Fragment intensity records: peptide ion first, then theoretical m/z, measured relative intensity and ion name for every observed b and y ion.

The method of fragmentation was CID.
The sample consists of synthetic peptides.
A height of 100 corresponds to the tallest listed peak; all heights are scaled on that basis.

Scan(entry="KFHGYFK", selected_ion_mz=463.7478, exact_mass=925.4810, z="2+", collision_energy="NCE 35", mz=[147.11,276.17,294.18,317.16,326.17,390.70,399.70,413.23,457.24,470.25,514.27,633.31,651.32,780.38,798.39], y=[8,25,12,1,10,15,20,17,13,1,84,19,66,42,100], annotation=["y(1)","b(2)","y(2)","b(5)++","y(5)++","b(6)++","y(6)++","b(3)","y(3)","b(4)","y(4)","b(5)","y(5)","b(6)","y(6)"])

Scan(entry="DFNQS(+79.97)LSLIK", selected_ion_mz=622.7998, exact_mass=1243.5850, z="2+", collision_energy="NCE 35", mz=[260.20,263.10,370.70,373.28,377.15,434.73,460.31,491.75,505.20,565.29,573.40,672.20,740.40,785.29,868.45,872.32,982.50,985.40,1098.49], y=[8,9,2,9,5,16,29,50,8,29,100,2,17,3,6,3,21,3,9], annotation=["y(2)","b(2)","y(6)++","y(3)","b(3)","y(7)++","y(4)","y(8)++","b(4)","y(9)++","y(5)","b(5)","y(6)","b(6)","y(7)","b(7)","y(8)","b(8)","b(9)"])

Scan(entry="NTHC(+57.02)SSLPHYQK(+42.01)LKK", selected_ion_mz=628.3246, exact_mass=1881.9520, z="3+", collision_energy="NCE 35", mz=[275.21,353.16,400.67,425.26,493.79,513.19,517.73,542.32,558.40,598.86,600.22,642.38,685.89,686.46,687.25,748.34,765.91,800.34,804.88,834.44,849.52,868.93,884.96,986.58,1083.63], y=[2,6,4,4,2,6,6,38,4,13,9,4,26,21,2,11,100,9,28,66,17,28,2,4,9], annotation=["y(2)","b(3)","b(7)++","y(6)++","y(7)++","b(4)","b(9)++","y(8)++","y(4)","y(9)++","b(5)","y(10)++","y(11)++","y(5)","b(6)","b(12)++","y(12)++","b(7)","b(13)++","y(13)++","y(6)","b(14)++","y(14)++","y(7)","y(8)"])

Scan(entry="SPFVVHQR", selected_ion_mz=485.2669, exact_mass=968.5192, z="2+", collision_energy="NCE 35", mz=[175.12,185.09,270.16,303.18,319.69,332.16,393.22,431.23,440.24,441.75,530.30,539.30,638.37,667.36,785.44,795.41], y=[4,9,6,24,4,26,81,24,65,54,15,100,64,17,44,6], annotation=["y(1)","b(2)","y(4)++","y(2)","y(5)++","b(3)","y(6)++","b(4)","y(3)","y(7)++","b(5)","y(4)","y(5)","b(6)","y(6)","b(7)"])

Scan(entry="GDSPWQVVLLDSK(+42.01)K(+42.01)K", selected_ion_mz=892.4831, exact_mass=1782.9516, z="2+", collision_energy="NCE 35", mz=[317.22,487.32,543.22,574.36,671.28,689.38,714.42,762.94,770.35,802.47,806.46,819.43,863.97,869.42,915.55,982.50,1014.62,1095.58,1113.69,1210.61,1241.75,1297.64,1427.83,1467.75,1637.85], y=[5,8,4,36,12,100,2,59,36,78,24,1,2,47,96,45,99,63,40,22,18,6,3,4,14], annotation=["y(2)","y(3)","b(5)","y(4)","b(6)","y(5)","y(11)++","y(12)++","b(7)","y(6)","y(13)++","b(14)++","y(14)++","b(8)","y(7)","b(9)","y(8)","b(10)","y(9)","b(11)","y(10)","b(12)","y(11)","b(13)","b(14)"])

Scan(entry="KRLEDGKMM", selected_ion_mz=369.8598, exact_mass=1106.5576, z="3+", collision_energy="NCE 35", mz=[150.06,264.17,281.10,291.12,321.68,355.65,414.24,466.22,479.76,490.24,581.24], y=[50,25,25,12,100,25,50,88,50,50,38], annotation=["y(1)","b(4)++","y(2)","y(5)++","b(5)++","y(6)++","b(7)++","y(4)","b(8)++","y(8)++","y(5)"])

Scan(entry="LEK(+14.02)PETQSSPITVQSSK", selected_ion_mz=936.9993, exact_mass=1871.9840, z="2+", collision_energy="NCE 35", mz=[321.18,385.24,449.24,473.76,548.30,581.31,611.34,649.35,663.35,696.35,712.39,712.89,744.88,762.44,776.91,815.94,840.45,859.49,863.95,880.46,927.48,946.52,1014.51,1033.55,1111.56,1161.61,1224.65,1262.66,1325.69,1391.70,1424.76,1488.75,1552.82,1639.85,1726.89], y=[5,3,12,1,11,2,13,21,1,1,4,3,3,3,4,53,11,34,1,6,34,7,26,22,1,7,31,23,11,4,27,100,17,4,1], annotation=["y(3)","b(3)","y(4)","y(9)++","y(5)","y(11)++","b(5)","y(6)","b(12)++","y(13)++","b(6)","b(13)++","y(14)++","y(7)","b(14)++","y(15)++","b(7)","y(8)","b(16)++","y(16)++","b(8)","y(9)","b(9)","y(10)","b(10)","y(11)","b(11)","y(12)","b(12)","y(13)","b(13)","y(14)","b(14)","b(15)","b(16)"])

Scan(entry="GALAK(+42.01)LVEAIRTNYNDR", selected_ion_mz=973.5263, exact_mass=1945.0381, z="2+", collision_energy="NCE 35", mz=[290.15,313.19,404.19,412.75,483.29,526.27,561.79,567.25,582.86,596.38,626.31,633.38,675.84,681.30,690.40,695.45,732.38,771.94,782.34,817.44,824.49,852.96,886.47,895.52,909.50,938.44,945.02,1008.61,1051.53,1122.57,1164.71,1251.61,1265.76,1379.80,1463.76,1542.86,1656.91,1704.90,1771.93], y=[1,3,2,2,8,2,13,8,2,9,4,1,4,10,1,7,6,2,28,5,9,11,3,11,13,3,11,5,2,15,22,1,6,9,3,5,7,1,100], annotation=["y(2)","b(4)","y(3)","b(8)++","b(5)","y(8)++","y(9)++","y(4)","b(11)++","b(6)","y(10)++","b(12)++","y(11)++","y(5)","b(13)++","b(7)","y(12)++","b(14)++","y(6)","y(13)++","b(8)","y(14)++","b(16)++","b(9)","y(15)++","y(7)","y(16)++","b(10)","y(8)","y(9)","b(11)","y(10)","b(12)","b(13)","y(12)","b(14)","b(15)","y(14)","b(16)"])

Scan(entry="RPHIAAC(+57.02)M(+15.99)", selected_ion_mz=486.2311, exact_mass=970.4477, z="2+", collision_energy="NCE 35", mz=[166.05,254.16,326.08,391.22,397.12,403.71,408.18,468.16,504.30,575.34,581.24,646.38,718.30,806.41], y=[8,100,21,6,14,11,10,25,19,21,6,25,89,15], annotation=["y(1)","b(2)","y(2)","b(3)","y(3)","b(7)++","y(7)++","y(4)","b(4)","b(5)","y(5)","b(6)","y(6)","b(7)"])

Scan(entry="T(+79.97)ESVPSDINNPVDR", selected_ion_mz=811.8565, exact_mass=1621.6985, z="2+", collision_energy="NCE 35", mz=[290.15,311.06,398.10,486.27,497.16,563.78,600.31,613.31,656.83,714.35,796.28,827.44,909.36,942.46,1023.40,1029.50,1126.55,1137.45,1225.62,1312.65,1333.57,1448.59], y=[1,5,6,8,5,12,5,11,7,8,1,6,1,2,1,1,100,2,4,2,1,1], annotation=["y(2)","b(2)","b(3)","y(4)","b(4)","y(10)++","y(5)","y(11)++","y(12)++","y(6)","b(7)","y(7)","b(8)","y(8)","b(9)","y(9)","y(10)","b(10)","y(11)","y(12)","b(12)","b(13)"])

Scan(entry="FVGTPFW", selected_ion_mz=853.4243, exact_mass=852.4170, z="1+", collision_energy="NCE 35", mz=[352.17,405.21,449.22,502.27,550.27,607.29,649.33,706.36], y=[6,2,100,2,5,11,16,1], annotation=["y(2)","b(4)","y(3)","b(5)","y(4)","y(5)","b(6)","y(6)"])

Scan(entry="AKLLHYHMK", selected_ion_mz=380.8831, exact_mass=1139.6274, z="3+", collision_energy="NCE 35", mz=[147.11,200.14,278.15,282.19,289.64,313.22,358.17,363.72,415.21,426.31,432.25,471.25,497.77,535.30,563.37,578.28,715.33], y=[6,12,6,14,9,3,34,11,26,2,21,100,21,35,7,22,6], annotation=["y(1)","b(2)","y(2)","b(5)++","y(4)++","b(3)","y(5)++","b(6)++","y(3)","b(4)","b(7)++","y(7)++","b(8)++","y(8)++","b(5)","y(4)","y(5)"])

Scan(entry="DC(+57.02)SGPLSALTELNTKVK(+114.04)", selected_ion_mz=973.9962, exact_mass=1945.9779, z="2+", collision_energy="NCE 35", mz=[360.22,363.10,420.12,488.32,517.17,523.80,580.34,589.37,615.86,630.26,659.37,703.41,715.91,717.29,764.44,788.32,792.95,794.39,816.49,836.47,843.92,901.41,916.48,945.54,1002.46,1046.58,1131.50,1159.67,1230.71,1244.58,1317.74,1358.63,1430.82,1459.67,1527.87,1584.90,1587.77,1671.93,1686.84], y=[32,2,1,29,1,2,2,29,3,16,2,66,3,14,21,17,18,1,78,29,11,28,36,70,11,100,20,74,60,28,70,10,2,14,11,6,12,4,63], annotation=["y(2)","b(3)","b(4)","y(3)","b(5)","y(8)++","y(9)++","y(4)","y(10)++","b(6)","y(11)++","y(5)","y(12)++","b(7)","y(13)++","b(8)","y(14)++","b(15)++","y(6)","y(15)++","b(16)++","b(9)","y(16)++","y(7)","b(10)","y(8)","b(11)","y(9)","y(10)","b(12)","y(11)","b(13)","y(12)","b(14)","y(13)","y(14)","b(15)","y(15)","b(16)"])

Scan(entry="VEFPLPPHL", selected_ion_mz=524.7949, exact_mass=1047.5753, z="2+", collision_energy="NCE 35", mz=[229.12,337.21,366.21,376.19,410.74,459.25,463.27,473.24,475.26,576.35,586.32,673.40,683.38,820.47,917.49], y=[30,4,2,39,100,18,71,3,1,2,52,69,1,34,2], annotation=["b(2)","y(6)++","y(3)","b(3)","y(7)++","b(8)++","y(4)","b(4)","y(8)++","y(5)","b(5)","y(6)","b(6)","y(7)","b(8)"])